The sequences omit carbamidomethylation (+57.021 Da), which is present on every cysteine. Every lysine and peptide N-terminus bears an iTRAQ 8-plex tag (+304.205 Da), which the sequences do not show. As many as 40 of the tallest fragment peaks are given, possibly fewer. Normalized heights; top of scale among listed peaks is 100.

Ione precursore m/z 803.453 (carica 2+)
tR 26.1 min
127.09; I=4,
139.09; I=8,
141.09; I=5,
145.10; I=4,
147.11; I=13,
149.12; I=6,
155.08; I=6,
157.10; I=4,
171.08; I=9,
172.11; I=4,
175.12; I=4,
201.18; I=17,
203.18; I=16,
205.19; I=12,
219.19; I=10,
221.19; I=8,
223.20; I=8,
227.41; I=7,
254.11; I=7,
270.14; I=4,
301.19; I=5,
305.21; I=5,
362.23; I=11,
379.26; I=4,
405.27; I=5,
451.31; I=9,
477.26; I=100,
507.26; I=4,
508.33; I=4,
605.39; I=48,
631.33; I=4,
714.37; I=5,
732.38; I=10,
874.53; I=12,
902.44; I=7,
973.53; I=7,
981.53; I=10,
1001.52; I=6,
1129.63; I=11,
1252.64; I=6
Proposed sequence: GDPGTP(ox)GVPGK
P(correct): 0.75
Neutral mass: 1604.891 Da
Fragment ions: internal P(ox)GV = 270.14, whole tag = 305.21, b1 = 362.23, y1 = 451.31, b2 = 477.26, y2 = 508.33, y3 = 605.39, b4 = 631.33, b5-H2O = 714.37, b5 = 732.38, y6 = 874.53, b7 = 902.44, b8 = 1001.52, y9 = 1129.63

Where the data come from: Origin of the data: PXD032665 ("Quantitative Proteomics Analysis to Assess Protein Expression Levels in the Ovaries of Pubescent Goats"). The material is from Capra hircus. The sample: strain: Anhui white goat; material: ovary; itraq mix: prepubertal and pubertal ovaries. The protease here was trypsin. What were the spectra measured on? Q Exactive HF.